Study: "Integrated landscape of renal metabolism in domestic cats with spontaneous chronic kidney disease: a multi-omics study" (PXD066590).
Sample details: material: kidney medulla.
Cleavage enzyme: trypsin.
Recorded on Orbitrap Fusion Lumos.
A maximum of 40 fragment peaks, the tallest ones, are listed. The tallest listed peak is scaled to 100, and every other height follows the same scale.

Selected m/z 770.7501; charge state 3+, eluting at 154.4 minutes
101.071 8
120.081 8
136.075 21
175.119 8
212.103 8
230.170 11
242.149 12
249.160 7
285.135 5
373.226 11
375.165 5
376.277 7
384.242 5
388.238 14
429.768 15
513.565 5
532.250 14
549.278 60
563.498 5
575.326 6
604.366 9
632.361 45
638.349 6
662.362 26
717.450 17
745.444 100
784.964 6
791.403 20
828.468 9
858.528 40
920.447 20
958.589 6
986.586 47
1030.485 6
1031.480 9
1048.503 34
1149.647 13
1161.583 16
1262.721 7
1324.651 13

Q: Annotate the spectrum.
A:
| m/z | ion |
|---|---|
| 101.07 | imm Q |
| 120.08 | imm F |
| 136.08 | imm Y |
| 175.12 | y1 |
| 212.10 | internal PN |
| 230.17 | intact tag |
| 242.15 | internal LQ |
| 375.17 | internal PNY |
| 388.24 | b2 |
| 532.25 | y4-NH3 |
| 549.28 | y4 |
| 604.37 | a4 |
| 632.36 | b4 |
| 662.36 | y5 |
| 717.45 | a5 |
| 745.44 | b5 |
| 791.40 | y6 |
| 858.53 | b6 |
| 920.45 | y7 |
| 958.59 | a7 |
| 986.59 | b7 |
| 1030.49 | y8-H2O |
| 1031.48 | y8-NH3 |
| 1048.50 | y8 |
| 1149.65 | b8 |
| 1161.58 | y9 |
| 1324.65 | y10 |

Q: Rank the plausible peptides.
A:
- [+229.1629]-ASPFLLQYIQEEIPNYR (99%)